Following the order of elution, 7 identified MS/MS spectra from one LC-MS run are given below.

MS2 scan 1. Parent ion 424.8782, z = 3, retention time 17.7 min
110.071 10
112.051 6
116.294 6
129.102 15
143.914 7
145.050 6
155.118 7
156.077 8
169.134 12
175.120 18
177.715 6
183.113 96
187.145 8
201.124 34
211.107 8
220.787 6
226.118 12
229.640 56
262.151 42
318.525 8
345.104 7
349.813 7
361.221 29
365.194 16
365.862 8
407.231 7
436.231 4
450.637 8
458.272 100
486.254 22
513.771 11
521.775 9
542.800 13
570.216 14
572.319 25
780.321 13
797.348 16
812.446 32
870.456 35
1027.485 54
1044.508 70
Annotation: 175.120 [y1+] | 201.124 [a2+] | 211.107 [b2-H2O+] | 229.640 [y4++] | 262.151 [y2+] | 345.104 [internal NDD] | 361.221 [y3+] | 458.272 [y4+] | 572.319 [y5+] | 797.348 [b7-H2O+] | 1027.485 [y9-NH3+] | 1044.508 [y9+]
ID: EVNDDKNPVSR
Probability: 99%
Modified residues: none
Theoretical neutral mass: 1271.6106 Da
Error: +1.7 ppm
Share of listed intensity explained: 53%
Bonds covered: 6 of 10
Precursor neutral mass: 1271.613 Da

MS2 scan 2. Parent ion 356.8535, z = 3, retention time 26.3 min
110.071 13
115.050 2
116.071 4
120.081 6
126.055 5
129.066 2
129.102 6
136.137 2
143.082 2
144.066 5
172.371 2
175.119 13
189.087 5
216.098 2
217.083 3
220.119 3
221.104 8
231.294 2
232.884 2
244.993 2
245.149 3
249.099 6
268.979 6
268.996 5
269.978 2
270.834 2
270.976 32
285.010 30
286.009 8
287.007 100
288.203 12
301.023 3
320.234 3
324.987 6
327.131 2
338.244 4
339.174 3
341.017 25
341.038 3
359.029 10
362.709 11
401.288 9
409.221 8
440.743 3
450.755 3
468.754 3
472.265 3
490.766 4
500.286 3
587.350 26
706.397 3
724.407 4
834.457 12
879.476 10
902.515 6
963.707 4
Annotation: 110.071 [H immonium] | 175.119 [y1+] | 189.087 [a2+] | 217.083 [b2+] | 288.203 [y2+] | 327.131 [b3-H2O+] | 362.709 [y6++] | 401.288 [y3+] | 468.754 [y8-NH3++] | 587.350 [y5+] | 706.397 [y6-H2O+] | 724.407 [y6+] | 834.457 [y7-H2O+]
ID: DTQHGEILR
Probability: 99%
Modified residues: none
Theoretical neutral mass: 1067.5360 Da
Error: +2.5 ppm
Share of listed intensity explained: 25%
Bonds covered: 6 of 8
Precursor neutral mass: 1067.539 Da

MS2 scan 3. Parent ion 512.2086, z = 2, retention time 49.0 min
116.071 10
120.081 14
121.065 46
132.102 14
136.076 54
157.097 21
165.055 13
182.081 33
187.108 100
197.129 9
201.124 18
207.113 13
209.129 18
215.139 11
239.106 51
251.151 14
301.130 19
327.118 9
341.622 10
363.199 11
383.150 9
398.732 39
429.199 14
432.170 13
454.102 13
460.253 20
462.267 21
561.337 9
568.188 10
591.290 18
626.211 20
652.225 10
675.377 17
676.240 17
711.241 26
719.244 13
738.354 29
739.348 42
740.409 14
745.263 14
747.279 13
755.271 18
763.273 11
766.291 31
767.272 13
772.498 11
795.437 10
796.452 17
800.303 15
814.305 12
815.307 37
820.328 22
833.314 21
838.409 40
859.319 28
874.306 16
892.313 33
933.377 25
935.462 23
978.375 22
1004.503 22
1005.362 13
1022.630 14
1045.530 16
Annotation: 132.102 [y1+] | 136.076 [Y immonium] | 301.130 [b2+] | 432.170 [b3+] | 676.240 [b5+] | 745.263 [b6-H2O+] | 763.273 [b6+] | 874.306 [b7-H2O+] | 892.313 [b7+]
ID: YHMEDSEI
Probability: 90%
Modified residues: none
Theoretical neutral mass: 1022.4015 Da
Error: +1.1 ppm
Share of listed intensity explained: 14%
Bonds covered: 5 of 7
Precursor neutral mass: 1022.403 Da

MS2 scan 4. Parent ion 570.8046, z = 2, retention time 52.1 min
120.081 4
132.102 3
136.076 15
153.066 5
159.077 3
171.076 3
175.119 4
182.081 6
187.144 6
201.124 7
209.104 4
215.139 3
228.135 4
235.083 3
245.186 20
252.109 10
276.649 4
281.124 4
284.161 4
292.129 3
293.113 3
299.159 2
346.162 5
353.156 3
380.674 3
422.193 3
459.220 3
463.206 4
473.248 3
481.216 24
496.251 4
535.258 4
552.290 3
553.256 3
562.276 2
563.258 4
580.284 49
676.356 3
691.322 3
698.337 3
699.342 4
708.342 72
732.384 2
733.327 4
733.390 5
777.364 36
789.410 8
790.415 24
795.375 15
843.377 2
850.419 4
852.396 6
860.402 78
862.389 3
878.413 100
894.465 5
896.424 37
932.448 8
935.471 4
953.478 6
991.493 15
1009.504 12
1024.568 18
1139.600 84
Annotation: 132.102 [y1+] | 187.144 [internal TL-CO] | 215.139 [internal TL] | 228.135 [internal QV] | 235.083 [b2-NH3+] | 245.186 [y2+] | 252.109 [b2+] | 346.162 [b6-NH3++] | 353.156 [b3+] | 463.206 [b4-H2O+] | 481.216 [b4+] | 496.251 [b9-H2O++] | 552.290 [a5+] | 562.276 [b5-H2O+] | 563.258 [b5-NH3+] | 580.284 [b5+] | 691.322 [b6-NH3+] | 708.342 [b6+] | 777.364 [b7-H2O+] | 795.375 [b7+] | 878.413 [b8-H2O+] | 896.424 [b8+] | 991.493 [b9-H2O+] | 1009.504 [b9+]
ID: NHTQVQSTLL
Probability: 99%
Modified residues: none
Theoretical neutral mass: 1139.5935 Da
Error: +1.0 ppm
Share of listed intensity explained: 55%
Bonds covered: 8 of 9
Precursor neutral mass: 1139.595 Da

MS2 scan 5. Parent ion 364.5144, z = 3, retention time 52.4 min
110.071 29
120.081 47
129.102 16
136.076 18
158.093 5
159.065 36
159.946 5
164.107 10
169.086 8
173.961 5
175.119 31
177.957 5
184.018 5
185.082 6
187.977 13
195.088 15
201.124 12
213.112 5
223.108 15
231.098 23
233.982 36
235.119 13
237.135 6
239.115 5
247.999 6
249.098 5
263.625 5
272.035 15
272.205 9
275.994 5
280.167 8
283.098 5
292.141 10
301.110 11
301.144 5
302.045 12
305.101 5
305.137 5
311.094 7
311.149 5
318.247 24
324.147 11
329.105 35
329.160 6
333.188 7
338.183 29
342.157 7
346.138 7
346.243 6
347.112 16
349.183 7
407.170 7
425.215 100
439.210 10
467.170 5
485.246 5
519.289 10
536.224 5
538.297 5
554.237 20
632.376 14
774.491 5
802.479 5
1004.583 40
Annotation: 110.071 [H immonium] | 120.081 [F immonium] | 136.076 [Y immonium] | 158.093 [y1-NH3+] | 175.119 [y1+] | 213.112 [y3++] | 292.141 [internal PHG] | 338.183 [y2+] | 342.157 [internal HGF] | 407.170 [b4+] | 425.215 [y3+] | 439.210 [internal PHGF] | 536.224 [b5-H2O+] | 538.297 [y4+] | 554.237 [b5+]
ID: DPHGFISYR
Probability: 99%
Modified residues: none
Theoretical neutral mass: 1090.5196 Da
Error: +1.6 ppm
Share of listed intensity explained: 37%
Bonds covered: 5 of 8
Precursor neutral mass: 1090.521 Da

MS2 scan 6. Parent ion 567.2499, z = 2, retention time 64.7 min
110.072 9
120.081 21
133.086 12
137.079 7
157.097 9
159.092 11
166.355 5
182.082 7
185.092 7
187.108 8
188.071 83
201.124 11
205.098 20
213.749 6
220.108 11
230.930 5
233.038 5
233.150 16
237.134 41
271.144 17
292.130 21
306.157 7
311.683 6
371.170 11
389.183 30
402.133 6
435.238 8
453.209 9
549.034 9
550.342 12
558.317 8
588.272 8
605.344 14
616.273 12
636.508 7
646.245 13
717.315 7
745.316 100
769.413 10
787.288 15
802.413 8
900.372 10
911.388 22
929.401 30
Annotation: 110.072 [H immonium] | 157.097 [internal PS-CO] | 159.092 [W immonium] | 185.092 [internal PS] | 205.098 [y1+] | 237.134 [b2+] | 292.130 [y2+] | 306.157 [b3-H2O+] | 371.170 [y3-H2O+] | 389.183 [y3+] | 453.209 [b4+] | 616.273 [b5+] | 745.316 [b6+] | 911.388 [b8-H2O+] | 929.401 [b8+]
ID: VHSEYEPSW
Probability: 99%
Modified residues: none
Theoretical neutral mass: 1132.4825 Da
Error: +2.4 ppm
Share of listed intensity explained: 49%
Bonds covered: 6 of 8
Precursor neutral mass: 1132.485 Da

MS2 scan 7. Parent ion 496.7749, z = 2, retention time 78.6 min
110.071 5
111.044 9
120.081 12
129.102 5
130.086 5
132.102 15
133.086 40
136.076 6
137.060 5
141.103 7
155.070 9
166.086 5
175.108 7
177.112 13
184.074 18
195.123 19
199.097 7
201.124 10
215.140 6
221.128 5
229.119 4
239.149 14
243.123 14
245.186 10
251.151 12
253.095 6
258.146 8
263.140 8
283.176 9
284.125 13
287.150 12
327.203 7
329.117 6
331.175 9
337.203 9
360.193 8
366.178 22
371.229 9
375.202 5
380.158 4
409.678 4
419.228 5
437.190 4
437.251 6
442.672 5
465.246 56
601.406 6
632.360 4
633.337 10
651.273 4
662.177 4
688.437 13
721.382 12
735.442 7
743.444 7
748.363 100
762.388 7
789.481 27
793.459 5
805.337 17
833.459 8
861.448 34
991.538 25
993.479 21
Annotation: 110.071 [H immonium] | 132.102 [y1+] | 245.186 [y2+] | 251.151 [b2+] | 284.125 [internal PAD] | 366.178 [b3+] | 437.251 [a4+] | 465.246 [b4+] | 633.337 [b6+] | 748.363 [b7+] | 861.448 [b8+]
ID: IHDVPADLL
Probability: 99%
Modified residues: none
Theoretical neutral mass: 991.5338 Da
Error: +1.4 ppm
Share of listed intensity explained: 36%
Bonds covered: 6 of 8
Precursor neutral mass: 991.535 Da

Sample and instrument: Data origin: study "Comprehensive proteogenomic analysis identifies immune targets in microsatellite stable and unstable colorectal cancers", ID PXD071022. Sampled organism(s): Homo sapiens. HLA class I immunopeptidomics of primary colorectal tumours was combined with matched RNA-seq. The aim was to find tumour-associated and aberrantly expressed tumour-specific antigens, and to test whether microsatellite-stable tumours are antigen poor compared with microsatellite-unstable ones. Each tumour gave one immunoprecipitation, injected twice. The sample: material: primary tumor tissue (colon); clinical group: colorectal adenocarcinoma; extract: HLA class I peptides (W6/32 immunoprecipitation). No protease was added before measurement. For these measurements the instrument was Orbitrap Ascend.